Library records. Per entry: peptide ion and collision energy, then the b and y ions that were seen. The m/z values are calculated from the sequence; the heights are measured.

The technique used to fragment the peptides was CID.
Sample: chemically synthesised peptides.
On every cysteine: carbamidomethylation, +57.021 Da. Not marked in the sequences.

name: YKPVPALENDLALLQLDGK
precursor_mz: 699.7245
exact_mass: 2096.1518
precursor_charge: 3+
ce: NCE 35
mz: [204.134, 292.166, 293.173, 319.161, 328.692, 385.234, 393.740, 429.258, 432.245, 449.755, 485.800, 488.287, 506.777, 543.314, 560.304, 564.290, 585.340, 600.335, 620.832, 656.351, 656.377, 664.856, 673.388, 712.893, 721.398, 756.917, 769.435, 769.461, 786.472, 805.443, 833.464, 857.509, 890.006, 898.503, 903.504, 947.520, 967.552, 970.593, 976.030, 1012.546, 1085.620, 1127.573, 1199.663, 1240.657, 1311.694, 1328.706, 1424.778, 1441.790, 1512.827, 1537.862]
i: [58, 118, 22, 169, 7, 16, 56, 38, 297, 42, 46, 188, 40, 174, 691, 264, 18, 34, 462, 673, 673, 39, 1000, 341, 23, 42, 610, 610, 858, 330, 410, 835, 261, 117, 345, 590, 20, 173, 58, 29, 58, 87, 46, 37, 58, 11, 20, 2, 1, 7]
assignment: ["y2", "b2", "b5++", "y3", "b6++", "b7++", "y7++", "y8++", "y4", "b8++", "y9++", "b4", "b9++", "y10++", "y5", "b10++", "b5", "y11++", "b11++", "b12++", "b6", "y12++", "y6", "b13++", "y13++", "y14++", "b14++", "b7", "y7", "y15++", "b15++", "y8", "b16++", "b8", "y17++", "b17++", "y18++", "y9", "b18++", "b9", "y10", "b10", "y11", "b11", "b12", "y12", "b13", "y13", "y14", "b14"]

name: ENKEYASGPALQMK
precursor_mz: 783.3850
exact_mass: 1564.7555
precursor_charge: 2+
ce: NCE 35
mz: [244.093, 278.153, 372.188, 406.212, 416.223, 440.196, 501.230, 519.296, 524.241, 533.273, 590.333, 597.795, 644.812, 661.842, 664.294, 687.386, 710.332, 718.864, 735.331, 744.407, 822.363, 831.439, 879.384, 902.476, 976.437, 1047.474, 1065.540, 1160.558, 1194.582, 1288.617, 1322.677, 1419.657, 1436.720]
i: [9, 73, 47, 120, 13, 6, 165, 107, 8, 11, 22, 29, 19, 529, 154, 260, 76, 617, 179, 635, 86, 883, 50, 838, 7, 53, 1000, 128, 622, 88, 27, 65, 5]
assignment: ["b2", "y2", "b3", "y3", "y8++", "b8++", "b4", "y4", "b10++", "y10++", "y5", "y11++", "b12++", "y12++", "b5", "y6", "b13++", "y13++", "b6", "y7", "b7", "y8", "b8", "y9", "b9", "b10", "y10", "b11", "y11", "b12", "y12", "b13", "y13"]

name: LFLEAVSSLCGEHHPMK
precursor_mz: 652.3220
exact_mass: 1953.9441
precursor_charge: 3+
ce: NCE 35
mz: [188.107, 256.636, 261.160, 278.153, 325.166, 374.244, 375.206, 389.687, 418.198, 498.213, 503.286, 512.265, 554.755, 574.324, 598.271, 641.787, 673.392, 691.321, 726.840, 760.424, 778.366, 791.361, 835.388, 839.406, 847.903, 904.927, 921.437, 960.540, 995.419, 1108.503, 1120.571, 1177.592, 1282.567]
i: [1, 1, 76, 1, 2, 21, 12, 1, 8, 10, 21, 4, 13, 19, 36, 87, 13, 115, 176, 7, 4, 283, 4, 30, 1000, 7, 85, 1, 1, 1, 2, 1, 1]
assignment: ["y3++", "y4++", "b2", "y2", "y5++", "b3", "y3", "y6++", "y7++", "y8++", "b4", "y4", "y9++", "b5", "y10++", "y11++", "b6", "y12++", "y13++", "b7", "y6", "y14++", "y7", "b15++", "y15++", "b16++", "y16++", "b9", "y8", "y9", "b10", "b11", "y11"]

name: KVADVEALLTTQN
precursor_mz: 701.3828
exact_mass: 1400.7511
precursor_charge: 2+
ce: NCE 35
mz: [228.171, 261.119, 299.208, 357.195, 362.167, 414.235, 463.215, 470.279, 513.303, 520.803, 571.327, 576.299, 635.356, 642.346, 689.383, 713.383, 760.420, 826.467, 889.463, 939.551, 988.531, 1040.599, 1103.558, 1141.646, 1174.595, 1269.705, 1273.663]
i: [12, 72, 20, 5, 106, 38, 329, 30, 177, 44, 44, 420, 187, 168, 131, 184, 92, 834, 108, 1000, 31, 387, 17, 149, 19, 13, 16]
assignment: ["b2", "y2", "b3", "b7++", "y3", "b4", "y4", "b9++", "b5", "b10++", "b11++", "y5", "b12++", "b6", "y6", "b7", "y7", "b8", "y8", "b9", "y9", "b10", "y10", "b11", "y11", "b12", "y12"]

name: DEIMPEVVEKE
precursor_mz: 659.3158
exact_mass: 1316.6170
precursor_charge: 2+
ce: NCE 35
mz: [245.077, 276.155, 302.171, 358.161, 405.198, 415.219, 480.739, 489.201, 504.266, 537.281, 585.789, 586.254, 601.802, 603.335, 715.297, 732.377, 814.365, 829.430, 913.434, 960.471, 1042.476, 1073.555, 1170.571]
i: [189, 86, 1, 1000, 90, 33, 514, 268, 96, 225, 406, 132, 736, 40, 19, 9, 166, 886, 167, 799, 260, 149, 85]
assignment: ["b2", "y2", "y5++", "b3", "y3", "y7++", "y8++", "b4", "y4", "y9++", "b10++", "b5", "y10++", "y5", "b6", "y6", "b7", "y7", "b8", "y8", "b9", "y9", "b10"]

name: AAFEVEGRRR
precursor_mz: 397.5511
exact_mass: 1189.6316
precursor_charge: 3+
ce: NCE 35
mz: [143.081, 166.114, 175.119, 244.164, 272.675, 290.150, 331.220, 337.196, 386.730, 419.193, 451.252, 508.767, 518.261, 524.786, 544.343, 560.305, 647.304, 673.385, 704.325]
i: [72, 1, 13, 1, 43, 16, 3, 28, 164, 8, 289, 15, 6, 1000, 1, 143, 2, 1, 1]
assignment: ["b2", "y2++", "y1", "y3++", "y4++", "b3", "y2", "y5++", "y6++", "b4", "y7++", "b9++", "b5", "y8++", "y4", "y9++", "b6", "y5", "b7"]

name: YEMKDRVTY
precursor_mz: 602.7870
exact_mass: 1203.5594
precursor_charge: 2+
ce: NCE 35
mz: [182.081, 276.628, 283.129, 293.113, 382.197, 391.214, 412.192, 424.154, 456.734, 461.726, 512.250, 521.255, 538.298, 552.249, 653.325, 667.276, 781.420, 823.377, 912.461, 922.445, 1023.493, 1041.503]
i: [26, 3, 87, 419, 5, 38, 59, 49, 1000, 76, 502, 299, 224, 20, 421, 99, 373, 54, 584, 139, 19, 29]
assignment: ["y1", "b4++", "y2", "b2", "y3", "y6++", "b6++", "b3", "y7++", "b7++", "b8++", "y8++", "y4", "b4", "y5", "b5", "y6", "b6", "y7", "b7", "b8", "y8"]

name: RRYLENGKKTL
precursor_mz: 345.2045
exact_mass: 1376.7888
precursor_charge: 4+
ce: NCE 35
mz: [105.075, 132.102, 157.108, 159.429, 163.785, 197.124, 233.150, 238.640, 240.138, 245.173, 263.820, 273.684, 278.152, 295.182, 297.159, 301.515, 313.210, 330.706, 339.858, 355.869, 359.703, 361.245, 382.556, 395.227, 407.903, 416.239, 416.725, 445.236, 451.769, 476.273, 489.340, 509.283, 533.301, 546.361, 573.331, 589.357, 611.351, 660.404, 718.399, 789.446]
i: [1, 35, 6, 1, 2, 8, 12, 14, 1, 11, 1, 38, 2, 29, 18, 21, 35, 139, 4, 5, 163, 41, 1000, 29, 57, 814, 814, 49, 10, 19, 7, 303, 17, 11, 59, 1, 2, 6, 1, 1]
assignment: ["b2+++", "y1", "b2++", "b3+++", "y4+++", "b4+++", "y2", "b3++", "b5+++", "y4++", "y7+++", "y5++", "b6+++", "b4++", "b7+++", "y8+++", "b2", "y6++", "b8+++", "y9+++", "b5++", "y3", "b9+++", "y7++", "y10+++", "b10+++", "b6++", "b7++", "y8++", "b3", "y4", "b8++", "y9++", "y5", "b9++", "b4", "y10++", "y6", "b5", "y7"]

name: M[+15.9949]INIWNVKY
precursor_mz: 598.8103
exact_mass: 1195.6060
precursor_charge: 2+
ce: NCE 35
mz: [182.081, 261.127, 262.147, 310.176, 355.187, 375.170, 409.245, 488.254, 508.273, 523.287, 674.333, 709.367, 788.376, 822.451, 887.444, 936.494, 1015.539, 1049.578]
i: [116, 182, 22, 556, 7, 167, 139, 318, 462, 279, 160, 471, 131, 137, 1000, 488, 201, 27]
assignment: ["y1", "b2", "y4++", "y2", "y5++", "b3", "y3", "b4", "b8++", "y4", "b5", "y5", "b6", "y6", "b7", "y7", "b8", "y8"]

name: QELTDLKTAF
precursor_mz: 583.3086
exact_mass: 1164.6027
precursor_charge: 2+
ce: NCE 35
mz: [166.086, 237.123, 258.108, 290.179, 338.171, 371.193, 398.216, 465.251, 466.266, 472.240, 500.769, 519.279, 579.350, 587.267, 694.377, 700.351, 795.425, 828.446, 908.509, 929.494, 1000.531, 1037.551]
i: [94, 108, 206, 1, 126, 195, 15, 25, 1000, 77, 303, 17, 2, 3, 670, 245, 663, 107, 489, 49, 178, 14]
assignment: ["y1", "y2", "b2", "y5++", "y3", "b3", "y7++", "b8++", "y4", "b4", "b9++", "y9++", "y5", "b5", "y6", "b6", "y7", "b7", "y8", "b8", "b9", "y9"]

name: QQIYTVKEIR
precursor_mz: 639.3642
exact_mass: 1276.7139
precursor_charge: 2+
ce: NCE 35
mz: [257.124, 288.203, 370.208, 373.232, 417.246, 431.245, 454.764, 511.306, 533.272, 545.341, 552.308, 575.335, 644.409, 733.388, 745.457, 861.483, 908.520, 990.525, 1021.604, 1103.609, 1149.663]
i: [116, 1000, 104, 15, 198, 1, 160, 105, 27, 303, 27, 100, 125, 38, 380, 10, 581, 413, 473, 45, 19]
assignment: ["b2", "y2", "b3", "y6++", "y3", "b7++", "y7++", "y8++", "b4", "y4", "b9++", "y9++", "y5", "b6", "y6", "b7", "y7", "b8", "y8", "b9", "y9"]

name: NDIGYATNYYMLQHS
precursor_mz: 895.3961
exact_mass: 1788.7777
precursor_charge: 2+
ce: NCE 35
mz: [343.161, 371.167, 400.183, 471.213, 484.251, 528.234, 563.246, 578.758, 614.277, 615.292, 634.283, 695.808, 724.319, 735.331, 778.355, 780.861, 838.375, 842.875, 849.374, 941.419, 1012.437, 1055.462, 1156.509, 1175.500, 1227.546, 1306.541, 1390.610, 1419.625, 1447.631, 1547.683, 1560.715]
i: [284, 61, 94, 16, 328, 39, 244, 15, 13, 500, 190, 25, 49, 196, 599, 353, 64, 275, 108, 340, 252, 481, 717, 178, 1000, 180, 244, 71, 629, 71, 26]
assignment: ["b3", "y3", "b4", "y7++", "y4", "y8++", "b5", "y9++", "y10++", "y5", "b6", "y11++", "y12++", "b7", "y6", "y13++", "y14++", "b14++", "b8", "y7", "b9", "y8", "y9", "b10", "y10", "b11", "y11", "b12", "y12", "b13", "y13"]

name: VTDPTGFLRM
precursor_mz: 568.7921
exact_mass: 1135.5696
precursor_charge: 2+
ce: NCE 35
mz: [201.123, 306.159, 312.170, 316.150, 411.221, 413.203, 419.243, 468.734, 494.267, 514.251, 519.258, 623.333, 718.341, 724.381, 821.434, 831.425, 936.461, 987.526, 1037.508]
i: [366, 121, 5, 185, 469, 55, 240, 645, 354, 83, 117, 170, 119, 91, 1000, 89, 776, 56, 54]
assignment: ["b2", "y2", "y5++", "b3", "y7++", "b4", "y3", "y8++", "b9++", "b5", "y9++", "y5", "b7", "y6", "y7", "b8", "y8", "b9", "y9"]